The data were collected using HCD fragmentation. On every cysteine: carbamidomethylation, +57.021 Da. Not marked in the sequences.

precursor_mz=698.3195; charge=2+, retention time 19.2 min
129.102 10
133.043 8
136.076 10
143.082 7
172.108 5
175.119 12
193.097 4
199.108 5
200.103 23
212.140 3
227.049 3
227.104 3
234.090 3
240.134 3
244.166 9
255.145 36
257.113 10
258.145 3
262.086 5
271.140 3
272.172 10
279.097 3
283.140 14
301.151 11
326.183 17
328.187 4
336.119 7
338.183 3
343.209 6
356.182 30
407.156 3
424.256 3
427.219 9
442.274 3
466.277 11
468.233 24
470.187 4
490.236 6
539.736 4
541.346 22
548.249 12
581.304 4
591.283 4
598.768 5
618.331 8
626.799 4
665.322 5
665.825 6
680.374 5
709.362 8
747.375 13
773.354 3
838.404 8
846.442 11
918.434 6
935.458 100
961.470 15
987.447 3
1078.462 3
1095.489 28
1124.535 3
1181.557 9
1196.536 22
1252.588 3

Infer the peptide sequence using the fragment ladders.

Converting the precursor at m/z 698.3195 (2+) to neutral mass gives 1394.624 Da.

From the C-terminus, the y series, with water plus one proton (19.018) as its origin:
y1 175.119: +156.101 = R
y2 338.183: +163.064 = Y
y3 466.277: +128.094 = K
y4 581.304: +115.027 = D
y5 709.362: +128.058 = Q
y6 838.404: +129.042 = E
y7 935.458: +97.054 = P
y8 1095.489: +160.031 = C(+57.02)
y9 1196.536: +101.047 = T
What is left from the last y ion to MH+: 199.10 = tentatively A + Q, order unknown

b series, read from the N-terminus, beginning at a proton (1.007):
b2 200.103: +199.096 = tentatively A + Q, order unknown
b3 301.151: +101.048 = T

Sequence with mass gaps: <199.096>TCPEQDKYR.

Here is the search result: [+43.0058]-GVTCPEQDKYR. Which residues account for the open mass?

[+43.0058]-GV accounts for the 199.096 gap (calc. 199.096).
Whole peptide: calculated 1394.625 Da, measured 1394.624.

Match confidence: near certain
Peak annotations: 175.119 (y1 +R) | 338.183 (y2 +Y) | 466.277 (y3 +K) | 581.304 (y4 +D) | 709.362 (y5 +Q) | 838.404 (y6 +E) | 935.458 (y7 +P) | 468.233 (y7^2) | 1095.489 (y8 +C) | 548.249 (y8^2) | 1196.536 (y9 +T) | 598.768 (y9^2) | 200.103 (b2 +[+43.0058]-GV) | 301.151 (b3 +T) | 918.434 (y7-NH3) | 1078.462 (y8-NH3) | 539.736 (y8-NH3^2) | 283.140 (b3-H2O) | 172.108 (a2) | 199.108 (internal PE-CO) | 227.104 (internal PE) | 234.090 (internal TC-CO) | 262.086 (internal TC) | 470.187 (internal PEQD) | 133.043 (imm. C(cam)) | 136.076 (imm. Y)